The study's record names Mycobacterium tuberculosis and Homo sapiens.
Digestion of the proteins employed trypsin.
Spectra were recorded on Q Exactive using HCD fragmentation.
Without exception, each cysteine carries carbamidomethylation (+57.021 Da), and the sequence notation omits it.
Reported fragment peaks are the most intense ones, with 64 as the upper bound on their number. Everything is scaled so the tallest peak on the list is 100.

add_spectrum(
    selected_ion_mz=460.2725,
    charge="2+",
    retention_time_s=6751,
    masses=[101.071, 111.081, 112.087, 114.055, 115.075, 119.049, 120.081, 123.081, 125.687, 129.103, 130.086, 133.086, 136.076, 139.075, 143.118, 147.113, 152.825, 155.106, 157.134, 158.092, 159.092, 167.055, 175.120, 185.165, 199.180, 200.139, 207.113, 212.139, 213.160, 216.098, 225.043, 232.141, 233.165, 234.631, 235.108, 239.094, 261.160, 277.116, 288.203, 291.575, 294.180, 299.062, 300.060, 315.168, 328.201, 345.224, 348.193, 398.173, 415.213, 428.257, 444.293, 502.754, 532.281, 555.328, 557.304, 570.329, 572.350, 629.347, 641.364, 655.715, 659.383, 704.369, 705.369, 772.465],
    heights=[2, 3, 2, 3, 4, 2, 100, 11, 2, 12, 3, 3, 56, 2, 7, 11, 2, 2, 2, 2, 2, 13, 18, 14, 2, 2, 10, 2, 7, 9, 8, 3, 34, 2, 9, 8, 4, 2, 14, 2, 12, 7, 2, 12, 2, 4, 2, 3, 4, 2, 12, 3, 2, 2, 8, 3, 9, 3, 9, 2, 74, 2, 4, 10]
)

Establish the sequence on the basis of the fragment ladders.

The precursor at m/z 460.2725, charge 2+, has a neutral mass of 918.530 Da.

y ladder from the C-terminus, baseline water + proton = 19.018:
y1 175.120: +156.102 = R
y2 232.141: +57.021 = G
y3 345.224: +113.083 = L/I
y4 444.293: +99.069 = V
y5 572.350: +128.057 = Q
y6 659.383: +87.033 = S
y7 772.465: +113.082 = L/I
From the last y ion up to MH+: 147.07 = F

b ladder, read from the N-terminal end, beginning with a proton (1.007):
b2 261.160: +260.153 = a gap that may be F + L/I (this step gives no order)
b3 348.193: +87.033 = S

The matched peptide reads FLSQVLGR and has a calculated mass of 918.529 Da. The mass differences alone cannot distinguish L from I.

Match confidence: almost certain, 99%
Peak identities: 101.071 -> imm Q; 112.087 -> imm R-NH3; 120.081 -> imm F; 158.092 -> y1-NH3; 175.120 -> y1; 185.165 -> VL-CO internal; 213.160 -> VL internal; 216.098 -> SQ internal; 232.141 -> y2; 233.165 -> a2; 261.160 -> b2; 315.168 -> SQV internal; 328.201 -> y3-NH3; 345.224 -> y3; 348.193 -> b3; 444.293 -> y4; 555.328 -> y5-NH3; 557.304 -> b5-H2O; 572.350 -> y5; 659.383 -> y6; 772.465 -> y7